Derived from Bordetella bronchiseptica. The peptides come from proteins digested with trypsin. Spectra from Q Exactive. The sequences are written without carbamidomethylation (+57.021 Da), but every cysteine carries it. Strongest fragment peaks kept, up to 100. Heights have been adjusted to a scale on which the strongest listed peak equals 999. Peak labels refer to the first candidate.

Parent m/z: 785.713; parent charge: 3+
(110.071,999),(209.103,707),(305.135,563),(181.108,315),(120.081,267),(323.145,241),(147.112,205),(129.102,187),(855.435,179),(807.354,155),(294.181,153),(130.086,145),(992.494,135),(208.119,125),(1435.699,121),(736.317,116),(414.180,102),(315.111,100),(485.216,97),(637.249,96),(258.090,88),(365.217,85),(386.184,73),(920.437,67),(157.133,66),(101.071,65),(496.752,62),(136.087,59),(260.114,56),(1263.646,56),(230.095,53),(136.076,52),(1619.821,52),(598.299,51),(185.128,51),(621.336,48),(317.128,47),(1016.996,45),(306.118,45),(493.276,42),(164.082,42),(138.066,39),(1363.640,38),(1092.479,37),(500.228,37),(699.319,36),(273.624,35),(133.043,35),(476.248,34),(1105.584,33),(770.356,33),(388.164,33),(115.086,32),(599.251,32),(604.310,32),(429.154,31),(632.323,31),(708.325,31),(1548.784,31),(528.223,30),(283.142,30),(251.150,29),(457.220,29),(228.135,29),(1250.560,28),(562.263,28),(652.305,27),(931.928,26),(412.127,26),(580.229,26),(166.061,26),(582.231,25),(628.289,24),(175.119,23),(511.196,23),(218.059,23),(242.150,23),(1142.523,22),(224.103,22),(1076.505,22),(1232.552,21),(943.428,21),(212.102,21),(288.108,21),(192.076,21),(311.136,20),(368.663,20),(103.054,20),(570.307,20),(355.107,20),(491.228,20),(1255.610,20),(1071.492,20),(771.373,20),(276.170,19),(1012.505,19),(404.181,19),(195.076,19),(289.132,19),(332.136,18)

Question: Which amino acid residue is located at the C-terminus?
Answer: Residue: lysine (K).

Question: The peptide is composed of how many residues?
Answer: 22 residues in total.

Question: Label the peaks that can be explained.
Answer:
- y1, 147.112
- y2, 294.181
- y3, 365.217
- y4, 493.276
- y5, 621.336
- y7, 855.435
- y8, 992.494
- y8^2, 496.752
- y9, 1105.584
- y11, 1263.646
- y11^2, 632.323
- y13, 1435.699
- y14, 1548.784
- y15, 1619.821
- y19^2, 1016.996
- b2, 209.103
- b3, 323.145
- b5, 580.229
- b6, 637.249
- b7, 736.317
- b7^2, 368.663
- b8, 807.354
- b8^2, 404.181
- b9, 920.437
- b11, 1092.479
- b13, 1250.560
- b14, 1363.640
- b18^2, 931.928
- y1-H2O, 129.102
- y1-NH3, 130.086
- y2-H2O, 276.170
- y4-NH3, 476.248
- y5-NH3, 604.310
- b3-H2O, 305.135
- b3-NH3, 306.118
- b13-H2O, 1232.552
- a2, 181.108
- a7, 708.325
- internal AI-CO, 157.133
- internal AI, 185.128
- internal NP, 212.102
- internal CG, 218.059
- internal GVA, 228.135
- internal PC-CO, 230.095
- internal AIG, 242.150
- internal LH, 251.150
- internal PC, 258.090
- internal PCG, 315.111
- internal CGV, 317.128
- internal CGVA, 388.164
- internal PCGV, 414.180
- internal NPCG, 429.154
- internal PCGVA, 485.216
- internal HAYQ, 500.228
- internal PCGVAI, 598.299
- immonium Q, 101.071
- immonium H, 110.071
- immonium F, 120.081
- immonium C(cam), 133.043
- immonium Y, 136.076

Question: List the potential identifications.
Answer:
  HANPCGVAIGDGTLHAYQQAFK	99%

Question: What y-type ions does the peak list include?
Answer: y1, y2, y3, y4, y5, y7, y8, y9, y11, y13, y14, y15 and y19.